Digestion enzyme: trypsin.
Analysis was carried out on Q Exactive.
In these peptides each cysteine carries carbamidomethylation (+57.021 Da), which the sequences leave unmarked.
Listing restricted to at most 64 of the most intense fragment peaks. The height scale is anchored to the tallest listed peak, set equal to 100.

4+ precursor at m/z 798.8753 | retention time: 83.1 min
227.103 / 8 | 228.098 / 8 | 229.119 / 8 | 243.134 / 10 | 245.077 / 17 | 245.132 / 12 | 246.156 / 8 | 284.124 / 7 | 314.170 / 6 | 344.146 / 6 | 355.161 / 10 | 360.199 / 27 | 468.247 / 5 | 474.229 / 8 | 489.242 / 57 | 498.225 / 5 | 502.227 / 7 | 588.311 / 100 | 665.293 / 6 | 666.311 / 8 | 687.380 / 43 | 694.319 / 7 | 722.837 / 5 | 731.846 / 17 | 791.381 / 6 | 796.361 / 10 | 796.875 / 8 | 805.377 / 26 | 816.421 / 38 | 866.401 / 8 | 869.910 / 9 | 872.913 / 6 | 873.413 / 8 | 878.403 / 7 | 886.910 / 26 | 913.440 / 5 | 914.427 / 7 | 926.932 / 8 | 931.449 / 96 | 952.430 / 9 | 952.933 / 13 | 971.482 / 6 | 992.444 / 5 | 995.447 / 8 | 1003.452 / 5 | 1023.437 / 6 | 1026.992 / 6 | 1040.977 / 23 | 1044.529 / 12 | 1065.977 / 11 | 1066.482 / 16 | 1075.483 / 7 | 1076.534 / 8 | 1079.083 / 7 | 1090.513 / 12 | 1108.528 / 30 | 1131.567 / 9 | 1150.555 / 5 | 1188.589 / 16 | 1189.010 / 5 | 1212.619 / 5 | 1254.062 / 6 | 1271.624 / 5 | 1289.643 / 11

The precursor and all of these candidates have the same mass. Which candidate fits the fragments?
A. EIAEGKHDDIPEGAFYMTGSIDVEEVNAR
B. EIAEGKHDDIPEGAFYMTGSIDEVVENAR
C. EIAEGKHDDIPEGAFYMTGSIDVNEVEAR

The answer is B, EIAEGKHDDIPEGAFYMTGSIDEVVENAR. b and y ions matched: 18 for A, 20 for B and 16 for C.

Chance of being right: 99%
Peak identities: 588.311 is y_5; 931.449 is y_8; 489.242 is y_4; 687.380 is y_6; 816.421 is y_7; 1108.528 is b_10; 360.199 is y_3; 886.910 is b_16^2+; 805.377 is b_15^2+; 731.846 is b_14^2+; 245.077 is internal DE; 1066.482 is b_20-H2O^2+ isotope; 1188.589 is y_11; 952.933 is b_17^2+ isotope; 1090.513 is b_10-H2O; 1044.529 is y_9; 1065.977 is b_20-H2O^2+; 1289.643 is y_12; 243.134 is b_2; 355.161 is internal PEGA; 1131.567 is y_10; 952.430 is b_17^2+; 229.119 is internal DI; 246.156 is y_2; 227.103 is internal PE; 995.447 is b_9; 284.124 is internal PEG; 878.403 is b_16-NH3^2+; 914.427 is y_8-NH3; 502.227 is internal PEGAF; 665.293 is internal PEGAFY; 314.170 is b_3; 344.146 is internal DDI; 722.837 is b_14-H2O^2+; 913.440 is y_8-H2O; 1271.624 is y_12-H2O; 498.225 is b_9^2+